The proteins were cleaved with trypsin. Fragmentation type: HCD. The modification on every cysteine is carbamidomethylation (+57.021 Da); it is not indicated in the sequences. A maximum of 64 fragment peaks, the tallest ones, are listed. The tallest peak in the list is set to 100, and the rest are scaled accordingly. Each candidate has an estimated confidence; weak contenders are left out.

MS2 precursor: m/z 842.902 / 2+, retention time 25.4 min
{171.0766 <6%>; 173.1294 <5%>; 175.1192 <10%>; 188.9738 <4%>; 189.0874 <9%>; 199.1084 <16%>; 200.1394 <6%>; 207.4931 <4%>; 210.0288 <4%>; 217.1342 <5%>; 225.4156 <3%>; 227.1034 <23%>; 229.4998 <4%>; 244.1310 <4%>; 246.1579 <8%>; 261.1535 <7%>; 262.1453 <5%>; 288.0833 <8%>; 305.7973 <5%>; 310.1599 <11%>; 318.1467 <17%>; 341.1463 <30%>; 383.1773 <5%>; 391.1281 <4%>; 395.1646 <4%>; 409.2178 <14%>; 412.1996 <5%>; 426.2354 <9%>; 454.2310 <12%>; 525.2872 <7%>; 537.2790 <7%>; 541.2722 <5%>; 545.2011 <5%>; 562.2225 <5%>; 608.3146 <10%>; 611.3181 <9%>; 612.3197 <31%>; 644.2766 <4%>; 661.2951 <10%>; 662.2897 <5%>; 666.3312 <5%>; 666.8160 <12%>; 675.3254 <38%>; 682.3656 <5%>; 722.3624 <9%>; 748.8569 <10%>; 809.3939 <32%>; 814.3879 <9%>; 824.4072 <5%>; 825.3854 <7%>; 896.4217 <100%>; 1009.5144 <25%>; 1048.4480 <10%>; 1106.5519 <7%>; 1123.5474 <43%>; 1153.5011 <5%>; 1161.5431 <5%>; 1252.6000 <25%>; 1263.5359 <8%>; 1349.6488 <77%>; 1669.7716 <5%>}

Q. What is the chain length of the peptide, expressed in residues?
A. It has 15 residues.

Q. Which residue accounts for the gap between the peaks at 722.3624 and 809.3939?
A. Difference 87.0315, in line with serine (S) (residue mass 87.0320).

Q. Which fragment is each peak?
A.
y1: 175.1192
y2: 246.1579
y3: 409.2178
y4: 537.2790
y5: 608.3146
y6: 722.3624
y7: 809.3939
y8: 896.4217
y9: 1009.5144
y10: 1123.5474
y11: 1252.6000
y12: 1349.6488
y12(2+): 675.3254
y13(2+): 748.8569
b2: 189.0874
y12-18(2+): 666.3312
y12-17(2+): 666.8160
b2-18: 171.0766
b3-18: 318.1467
int(PE-28): 199.1084
int(PE): 227.1034
int(PEN): 341.1463
int(PENL): 454.2310

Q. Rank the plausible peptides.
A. TSFPENLSSNAQYAR (99%)

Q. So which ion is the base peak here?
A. The m/z 896.4217 peak is y8, meaning the last 8 residues (SSNAQYAR), charge 1+.